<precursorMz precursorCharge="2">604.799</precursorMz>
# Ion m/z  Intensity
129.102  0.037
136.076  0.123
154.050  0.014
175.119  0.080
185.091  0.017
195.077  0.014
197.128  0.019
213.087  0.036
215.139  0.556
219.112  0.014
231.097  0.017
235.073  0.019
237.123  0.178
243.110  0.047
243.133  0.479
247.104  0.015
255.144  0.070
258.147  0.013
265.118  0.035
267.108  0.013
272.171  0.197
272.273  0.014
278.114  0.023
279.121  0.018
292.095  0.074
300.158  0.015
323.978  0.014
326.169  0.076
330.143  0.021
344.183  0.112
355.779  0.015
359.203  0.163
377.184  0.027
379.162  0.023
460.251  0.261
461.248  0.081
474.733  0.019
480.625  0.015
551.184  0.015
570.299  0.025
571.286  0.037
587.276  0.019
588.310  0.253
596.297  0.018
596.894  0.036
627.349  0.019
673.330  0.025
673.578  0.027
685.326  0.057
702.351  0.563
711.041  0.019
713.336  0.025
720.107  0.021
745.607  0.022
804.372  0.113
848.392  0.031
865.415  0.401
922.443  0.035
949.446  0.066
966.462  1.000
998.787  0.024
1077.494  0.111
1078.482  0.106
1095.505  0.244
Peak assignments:
175.119 y1
272.171 y2
359.203 y3
460.251 y4
588.310 y5
702.351 y6
865.415 y7
966.462 y8
1095.505 y9
243.133 b2
344.183 b3
255.144 y2-17
570.299 y5-18
571.286 y5-17
685.326 y6-17
848.392 y7-17
474.733 y8-18^2+
1077.494 y9-18
1078.482 y9-17
326.169 b3-18
215.139 a2
185.091 int(SP)
213.087 int(ET-18)
231.097 int(ET)
237.123 int(TY-28)
243.110 int(NQ)
265.118 int(TY)
278.114 int(YN)
379.162 int(TYN)
136.076 imm. Y
Sequences that fit:
1. IETYNQTSPR (prob. 99%)
Modified residues: none
Molecular formula: C51H81N15O19
Matched intensity: 85%
Organism: Homo sapiens
Residues the ladder does not order: none

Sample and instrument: Biological source: Homo sapiens. The enzyme used for digestion was trypsin. For these spectra the fragmentation method was HCD.